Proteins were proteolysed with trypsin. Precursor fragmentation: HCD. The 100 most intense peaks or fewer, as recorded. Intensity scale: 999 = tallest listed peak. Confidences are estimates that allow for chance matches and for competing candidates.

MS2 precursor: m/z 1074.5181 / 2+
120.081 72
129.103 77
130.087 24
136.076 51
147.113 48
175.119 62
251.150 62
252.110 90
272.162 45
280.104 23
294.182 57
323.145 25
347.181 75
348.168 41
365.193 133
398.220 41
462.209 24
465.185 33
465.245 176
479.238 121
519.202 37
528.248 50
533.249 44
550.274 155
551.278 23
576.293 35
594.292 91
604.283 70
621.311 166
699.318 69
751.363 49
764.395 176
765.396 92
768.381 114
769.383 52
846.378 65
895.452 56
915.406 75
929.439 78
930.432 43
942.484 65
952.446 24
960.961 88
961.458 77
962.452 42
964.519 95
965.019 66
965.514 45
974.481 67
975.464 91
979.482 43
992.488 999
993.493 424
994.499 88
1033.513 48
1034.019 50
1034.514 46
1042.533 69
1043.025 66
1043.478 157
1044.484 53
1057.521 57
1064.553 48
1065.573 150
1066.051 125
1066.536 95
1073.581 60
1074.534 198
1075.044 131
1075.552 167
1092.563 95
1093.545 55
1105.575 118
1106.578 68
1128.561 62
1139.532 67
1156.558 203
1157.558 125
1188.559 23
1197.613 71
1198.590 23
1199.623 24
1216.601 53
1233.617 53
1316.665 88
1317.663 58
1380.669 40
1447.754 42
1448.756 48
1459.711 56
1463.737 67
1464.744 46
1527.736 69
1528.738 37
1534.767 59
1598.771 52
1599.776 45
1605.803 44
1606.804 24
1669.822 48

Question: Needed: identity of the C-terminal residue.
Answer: Lysine, symbol K.

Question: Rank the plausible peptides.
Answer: {"LNHNAAFM[Oxidation]QIPMGLEGNFK": "high, 98%"}

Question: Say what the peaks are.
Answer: y1 (147.113); y2 (294.182); y4 (465.245); y5 (594.292); y7 (764.395); y9 (992.488); y10 (1105.575); y12 (1380.669); y13 (1527.736); y14 (1598.771); y15 (1669.822); y17^2 (960.961); b3 (365.193); b4 (479.238); b5 (550.274); b6 (621.311); b7 (768.381); b8 (915.406); b9 (1043.478); b10 (1156.558); y1-H2O (129.103); y1-NH3 (130.087); y9-H2O (974.481); y9-NH3 (975.464); y11-NH3 (1216.601); y12-CH4SO (1316.665); y13-CH4SO (1463.737); y14-CH4SO (1534.767); y15-CH4SO (1605.803); y17-NH3^2 (952.446); b3-H2O (347.181); b3-NH3 (348.168); b4-NH3 (462.209); b5-NH3 (533.249); b6-NH3 (604.283); b9-CH4SO (979.482); b10-CH4SO (1092.563); b10-NH3 (1139.532); a10 (1128.561); int(NH) (252.110); int(HNA) (323.145); int(PMGLE) (528.248); immonium F (120.081); b5 13C (551.278); y7 13C (765.396); b7 13C (769.383); y17^2 13C (961.458); y9 13C (993.493); y9 13C2 (994.499); b9 13C (1044.484); y10 13C (1106.578); b10 13C (1157.558); y12-CH4SO 13C (1317.663); y13-CH4SO 13C (1464.744); y13 13C (1528.738); y14 13C (1599.776); y15-CH4SO 13C (1606.804)

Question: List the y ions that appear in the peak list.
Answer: y1, y2, y4, y5, y7, y9, y10, y12, y13, y14, y15 and y17.